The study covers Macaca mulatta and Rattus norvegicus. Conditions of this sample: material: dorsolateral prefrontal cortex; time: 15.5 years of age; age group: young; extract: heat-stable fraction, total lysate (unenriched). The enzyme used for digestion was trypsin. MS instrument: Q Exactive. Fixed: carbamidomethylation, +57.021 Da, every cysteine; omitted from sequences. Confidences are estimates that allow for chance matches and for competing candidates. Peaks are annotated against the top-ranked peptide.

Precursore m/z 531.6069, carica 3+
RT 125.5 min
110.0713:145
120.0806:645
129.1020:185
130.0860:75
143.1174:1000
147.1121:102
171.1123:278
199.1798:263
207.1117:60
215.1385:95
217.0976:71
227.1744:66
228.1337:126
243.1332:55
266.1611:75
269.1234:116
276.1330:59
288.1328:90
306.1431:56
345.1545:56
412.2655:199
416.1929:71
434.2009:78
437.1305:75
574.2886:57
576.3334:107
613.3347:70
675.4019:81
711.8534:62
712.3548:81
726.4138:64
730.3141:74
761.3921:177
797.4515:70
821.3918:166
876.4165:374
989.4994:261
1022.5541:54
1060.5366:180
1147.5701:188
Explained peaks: 147.1121: y1, 412.2655: y3, 761.3921: y6, 876.4165: y7, 989.4994: y8, 1060.5366: y9, 1147.5701: y10, 574.2886: y10^2, 711.8534: y13^2, 171.1123: b2, 228.1337: b3, 129.1020: y1-H2O, 130.0860: y1-NH3, 143.1174: a2, 266.1611: internal-HK, 276.1330: internal-GAF, 288.1328: internal-AFS-H2O, 306.1431: internal-AFS, 110.0713: H immonium, 120.0806: F immonium, 712.3548: y13^2+i
Ranking: {"AVGAFSAIDSFDHKK": 0.99}
Mods: none
Elemental formula: C72H109N19O22
Theoretical neutral mass: 1591.7995 Da
Share of listed intensity explained: 72%
Backbone bonds with an ion: 9 of 14
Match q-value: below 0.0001
Observed mass: 1591.799 Da
Residues whose order the peaks leave open: A1-V2, A4-F5, S10-D12, H13-K14